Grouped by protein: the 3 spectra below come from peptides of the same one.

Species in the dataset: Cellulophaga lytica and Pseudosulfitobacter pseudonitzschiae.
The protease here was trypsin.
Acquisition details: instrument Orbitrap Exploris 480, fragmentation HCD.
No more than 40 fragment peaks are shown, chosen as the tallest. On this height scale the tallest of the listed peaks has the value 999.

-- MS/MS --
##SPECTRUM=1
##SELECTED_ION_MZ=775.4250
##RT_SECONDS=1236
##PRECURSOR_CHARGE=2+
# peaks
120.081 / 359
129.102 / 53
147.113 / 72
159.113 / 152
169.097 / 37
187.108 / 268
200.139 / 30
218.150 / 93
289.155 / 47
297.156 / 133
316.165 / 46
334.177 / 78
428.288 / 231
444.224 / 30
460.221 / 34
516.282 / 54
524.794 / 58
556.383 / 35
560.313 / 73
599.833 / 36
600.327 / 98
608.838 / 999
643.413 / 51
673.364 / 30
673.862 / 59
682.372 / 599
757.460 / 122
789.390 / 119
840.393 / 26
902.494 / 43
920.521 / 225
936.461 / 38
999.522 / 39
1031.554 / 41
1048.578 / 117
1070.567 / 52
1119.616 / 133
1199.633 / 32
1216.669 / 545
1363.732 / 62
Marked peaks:
mz,ion
147.11,y1
218.15,y2
428.29,y4
556.38,y5
643.41,y6
757.46,y7
920.52,y8
1048.58,y9
524.79,y9 2+
1119.62,y10
560.31,y10 2+
1216.67,y11
608.84,y11 2+
1363.73,y12
682.37,y12 2+
187.11,b2
334.18,b3
129.10,y1-H2O
200.14,y2-H2O
1031.55,y9-NH3
516.28,y9-NH3 2+
1199.63,y11-NH3
599.83,y11-H2O 2+
600.33,y11-NH3 2+
673.36,y12-H2O 2+
673.86,y12-NH3 2+
169.10,b2-H2O
316.17,b3-H2O
159.11,a2
297.16,internal PAQ
444.22,internal FPAQ
460.22,internal PAQY
120.08,imm. F
Best candidate: SVFPAQYNSKPIAK
Chance of being right: 99%
Close rivals: none

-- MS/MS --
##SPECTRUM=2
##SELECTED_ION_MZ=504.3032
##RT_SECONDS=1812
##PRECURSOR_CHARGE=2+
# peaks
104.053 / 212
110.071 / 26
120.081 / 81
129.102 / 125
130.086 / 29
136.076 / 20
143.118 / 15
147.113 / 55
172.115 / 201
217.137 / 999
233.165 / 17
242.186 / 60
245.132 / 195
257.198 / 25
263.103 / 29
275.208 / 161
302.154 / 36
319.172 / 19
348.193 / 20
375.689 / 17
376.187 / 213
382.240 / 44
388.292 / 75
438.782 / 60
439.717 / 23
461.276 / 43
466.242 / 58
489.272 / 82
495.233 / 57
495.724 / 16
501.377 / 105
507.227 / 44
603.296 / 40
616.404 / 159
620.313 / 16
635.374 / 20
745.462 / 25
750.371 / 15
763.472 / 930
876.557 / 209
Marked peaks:
mz,ion
147.11,y1
275.21,y2
388.29,y3
501.38,y4
616.40,y5
763.47,y6
382.24,y6 2+
876.56,y7
438.78,y7 2+
245.13,b2
507.23,b4
620.31,b5
129.10,y1-H2O
130.09,y1-NH3
257.20,y2-H2O
745.46,y6-H2O
217.14,a2
242.19,internal IK
263.10,internal FD
376.19,internal IFD
489.27,internal IFDI
104.05,imm. M
120.08,imm. F
Best candidate: MIFDIIKK
Chance of being right: 99%
Close rivals: none

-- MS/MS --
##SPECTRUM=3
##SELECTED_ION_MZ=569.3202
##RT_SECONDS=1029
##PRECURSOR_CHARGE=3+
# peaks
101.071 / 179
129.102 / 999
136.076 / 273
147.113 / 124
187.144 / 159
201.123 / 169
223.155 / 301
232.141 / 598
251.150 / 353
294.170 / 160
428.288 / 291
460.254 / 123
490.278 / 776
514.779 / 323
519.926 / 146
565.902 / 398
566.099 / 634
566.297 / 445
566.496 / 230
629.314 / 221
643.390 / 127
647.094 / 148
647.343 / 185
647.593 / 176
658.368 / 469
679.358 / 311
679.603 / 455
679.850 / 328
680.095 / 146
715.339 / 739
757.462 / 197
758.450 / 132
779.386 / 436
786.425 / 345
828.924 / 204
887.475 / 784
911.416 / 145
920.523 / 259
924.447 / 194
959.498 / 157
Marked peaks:
mz,ion
147.11,y1
428.29,y4
757.46,y7
920.52,y8
490.28,b4
294.17,b5 2+
658.37,b6
786.43,b7
129.10,y1-H2O
201.12,y2-NH3
679.36,b12-H2O 2+
679.85,b12-NH3 2+
101.07,imm. Q
136.08,imm. Y
Best candidate: RSVFPAQYNSKPIAK
Chance of being right: 99%
Close rivals: none

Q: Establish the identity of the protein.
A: Putative NAD(P)H nitroreductase (Celly_0850, F0RCZ5, Cellulophaga lytica).

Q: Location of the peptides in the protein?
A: MIFDIIKK (1-8), RSVFPAQYNSKPIAK (10-24), SVFPAQYNSKPIAK (11-24).

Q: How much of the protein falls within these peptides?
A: The peptides include 23 of the 183 residues of the protein (13%).